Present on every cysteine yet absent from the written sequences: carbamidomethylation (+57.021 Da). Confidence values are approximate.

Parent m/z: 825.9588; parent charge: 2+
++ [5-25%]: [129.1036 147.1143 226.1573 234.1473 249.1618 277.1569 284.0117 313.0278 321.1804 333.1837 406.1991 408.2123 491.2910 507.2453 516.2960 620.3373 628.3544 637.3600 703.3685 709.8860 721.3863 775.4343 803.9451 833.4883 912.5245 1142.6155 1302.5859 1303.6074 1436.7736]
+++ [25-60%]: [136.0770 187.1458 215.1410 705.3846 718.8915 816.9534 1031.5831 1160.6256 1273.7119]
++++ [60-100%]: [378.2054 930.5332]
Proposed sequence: TLYLETPKPSISSSK
Chance of being right: 99%
Modified residues: none
Elemental formula: C74H123N17O25
Calculated monoisotopic mass: 1649.8876 Da
Matched intensity: 93%
Bonds covered: 12 of 14
Source protein: Pregnancy-specific beta-1-glycoprotein 8 (PSG8, Q9UQ74)
Observed mass: 1649.903 Da
Residues the ladder does not order: P9-I11
Peak assignments: 147.1143 y_1+, 234.1473 y_2+, 321.1804 y_3+, 408.2123 y_4+, 705.3846 y_7+, 833.4883 y_8+, 930.5332 y_9+, 1031.5831 y_10+, 516.2960 y_10++, 1160.6256 y_11+, 1273.7119 y_12+, 637.3600 y_12++, 1436.7736 y_13+, 718.8915 y_13++, 775.4343 y_14++, 215.1410 b_2+, 378.2054 b_3+, 491.2910 b_4+, 620.3373 b_5+, 721.3863 b_6+, 129.1036 y_1-H2O+, 912.5245 y_9-H2O+, 1142.6155 y_11-H2O+, 628.3544 y_12-H2O++, 709.8860 y_13-H2O++, 703.3685 b_6-H2O+, 187.1458 a_2+, 816.9534 precursor-H2O++, 226.1573 int PK, 249.1618 int LY-CO, 277.1569 int LY, 406.1991 int YLE, 136.0770 imm. Y

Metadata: The sample derives from Homo sapiens. Precursor fragmentation: HCD.